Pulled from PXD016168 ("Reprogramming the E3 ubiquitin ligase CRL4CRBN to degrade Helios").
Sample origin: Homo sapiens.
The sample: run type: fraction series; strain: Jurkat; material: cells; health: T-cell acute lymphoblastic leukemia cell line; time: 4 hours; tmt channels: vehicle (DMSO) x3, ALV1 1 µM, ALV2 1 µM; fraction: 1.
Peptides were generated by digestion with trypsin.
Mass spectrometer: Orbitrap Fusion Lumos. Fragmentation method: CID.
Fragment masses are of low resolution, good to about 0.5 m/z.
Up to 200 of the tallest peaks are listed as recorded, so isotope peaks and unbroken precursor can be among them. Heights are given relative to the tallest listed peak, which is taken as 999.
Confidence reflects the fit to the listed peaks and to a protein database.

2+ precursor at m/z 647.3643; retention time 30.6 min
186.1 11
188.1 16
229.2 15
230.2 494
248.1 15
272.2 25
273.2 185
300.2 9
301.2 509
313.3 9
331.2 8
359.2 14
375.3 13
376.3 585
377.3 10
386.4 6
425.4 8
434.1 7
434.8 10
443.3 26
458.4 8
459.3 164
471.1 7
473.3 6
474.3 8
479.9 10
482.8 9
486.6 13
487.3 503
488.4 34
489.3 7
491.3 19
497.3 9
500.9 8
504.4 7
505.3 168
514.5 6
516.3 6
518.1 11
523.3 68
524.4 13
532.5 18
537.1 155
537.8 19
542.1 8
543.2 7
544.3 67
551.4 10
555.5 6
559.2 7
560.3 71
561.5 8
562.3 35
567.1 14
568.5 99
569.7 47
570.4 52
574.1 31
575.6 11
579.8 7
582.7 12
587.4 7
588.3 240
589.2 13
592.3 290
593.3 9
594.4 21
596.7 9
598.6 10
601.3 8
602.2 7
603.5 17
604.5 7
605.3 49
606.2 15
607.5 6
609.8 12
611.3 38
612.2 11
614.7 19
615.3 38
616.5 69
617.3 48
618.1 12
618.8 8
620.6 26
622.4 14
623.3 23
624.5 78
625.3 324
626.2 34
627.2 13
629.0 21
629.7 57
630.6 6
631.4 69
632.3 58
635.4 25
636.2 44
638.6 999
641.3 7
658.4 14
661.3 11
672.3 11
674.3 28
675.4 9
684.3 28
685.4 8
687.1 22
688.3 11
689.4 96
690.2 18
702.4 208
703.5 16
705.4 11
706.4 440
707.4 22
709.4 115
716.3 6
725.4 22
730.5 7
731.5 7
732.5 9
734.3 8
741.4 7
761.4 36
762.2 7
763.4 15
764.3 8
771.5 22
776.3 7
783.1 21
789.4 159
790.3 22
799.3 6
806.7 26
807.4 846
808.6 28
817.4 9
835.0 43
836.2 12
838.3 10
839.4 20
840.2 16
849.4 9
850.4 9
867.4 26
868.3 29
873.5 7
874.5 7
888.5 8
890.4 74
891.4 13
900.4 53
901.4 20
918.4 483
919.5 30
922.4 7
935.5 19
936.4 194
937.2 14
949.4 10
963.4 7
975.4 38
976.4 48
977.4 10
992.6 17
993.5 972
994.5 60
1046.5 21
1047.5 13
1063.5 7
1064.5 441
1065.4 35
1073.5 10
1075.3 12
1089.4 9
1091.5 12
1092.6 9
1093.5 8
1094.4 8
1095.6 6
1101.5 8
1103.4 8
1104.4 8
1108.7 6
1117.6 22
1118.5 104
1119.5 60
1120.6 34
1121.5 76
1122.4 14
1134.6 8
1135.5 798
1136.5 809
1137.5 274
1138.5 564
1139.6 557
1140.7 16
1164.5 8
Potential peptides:
1. [TMT6plex]-AWTNSEK[TMT6plex] (99%)
Molecular formula: C52[13C]8H94N12[15N]2O17
Calculated monoisotopic mass: 1292.7130 Da
Backbone bonds with an ion: 6 of 6
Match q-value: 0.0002
Precursor neutral mass: 1292.714 Da
Residues the ladder does not order: none
Ions assigned:
638.6	p-H2O²⁺
993.5	y6
807.4	y5
376.3	y1
301.2	b1
487.3	b2
918.4	b6
706.4	y4
592.3	y3
588.3	b3
702.4	b4
273.2	a1
505.3	y2
459.3	a2
789.4	b5
689.4	y4-NH3
560.3	a3
994.5	y6 iso1
900.4	b6-H2O
570.4	b3-H2O
975.4	y6-H2O
488.4	b2 iso1
919.5	b6 iso1
684.3	b4-H2O
808.6	y5 iso1
674.3	a4
707.4	y4 iso1
771.5	b5-H2O
703.5	b4 iso1
589.2	b3 iso1
377.3	y1 iso1
593.3	y3 iso1
685.4	b4-H2O iso1